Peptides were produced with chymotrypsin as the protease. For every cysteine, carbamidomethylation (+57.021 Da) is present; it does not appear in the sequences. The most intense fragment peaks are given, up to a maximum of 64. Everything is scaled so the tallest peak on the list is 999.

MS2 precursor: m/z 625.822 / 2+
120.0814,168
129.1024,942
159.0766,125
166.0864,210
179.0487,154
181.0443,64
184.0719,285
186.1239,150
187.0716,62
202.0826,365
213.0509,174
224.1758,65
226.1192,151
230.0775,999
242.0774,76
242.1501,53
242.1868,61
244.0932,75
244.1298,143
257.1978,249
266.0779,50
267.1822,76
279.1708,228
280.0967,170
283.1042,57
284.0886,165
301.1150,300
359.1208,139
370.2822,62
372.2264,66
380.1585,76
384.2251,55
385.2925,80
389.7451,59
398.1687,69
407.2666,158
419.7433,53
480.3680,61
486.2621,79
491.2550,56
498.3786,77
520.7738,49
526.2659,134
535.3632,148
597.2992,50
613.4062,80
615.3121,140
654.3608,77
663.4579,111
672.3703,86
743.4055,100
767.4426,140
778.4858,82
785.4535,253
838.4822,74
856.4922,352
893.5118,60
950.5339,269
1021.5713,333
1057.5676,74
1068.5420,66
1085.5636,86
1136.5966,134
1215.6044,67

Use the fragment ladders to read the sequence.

The 2+ precursor at m/z 625.822 corresponds to a neutral mass of 1249.629 Da.

y-ion series, C-terminus onward, starting at 19.018 (water plus a proton):
y1 166.0864: +147.0686 = F
y2 279.1708: +113.0844 = L/I
y3 407.2666: +128.0958 = K
y4 535.3632: +128.0966 = K
y5 663.4579: +128.0947 = K
y6 778.4858: +115.0279 = D
y7 893.5118: +115.0260 = D
y8 950.5339: +57.0221 = G
y9 1021.5713: +71.0374 = A
y10 1136.5966: +115.0253 = D
Last y ion to whole peptide (MH+): 114.04 = N

The b ladder begins at 1.007 (a proton) and is read from the N-terminus:
b2 230.0775: +229.0702 = a gap consistent with D + N
b3 301.1150: +71.0375 = A
b(n) 1085.5636: +784.4486 = residues left unassigned
Taking water and the last b ion from MH+ leaves 147.06 = F

The peptide assignment is NDAGDDKKKLF, for which the calculated mass is 1249.630 Da. These steps cannot tell L from I.

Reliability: almost certain
Identified fragments:
166.0864	y1
279.1708	y2
407.2666	y3
535.3632	y4
663.4579	y5
778.4858	y6
389.7451	y6(2+)
893.5118	y7
950.5339	y8
1021.5713	y9
1136.5966	y10
230.0775	b2
301.1150	b3
1085.5636	b10
213.0509	b2-NH3
283.1042	b3-H2O
284.0886	b3-NH3
1068.5420	b10-NH3
202.0826	a2
1057.5676	a10
159.0766	int DA-CO
187.0716	int DA
242.1868	int KL
244.0932	int DAG
244.1298	int DK
257.1978	int KK
359.1208	int DAGD
370.2822	int KKL
372.2264	int DKK
385.2925	int KKK
498.3786	int KKKL
120.0814	imm(F)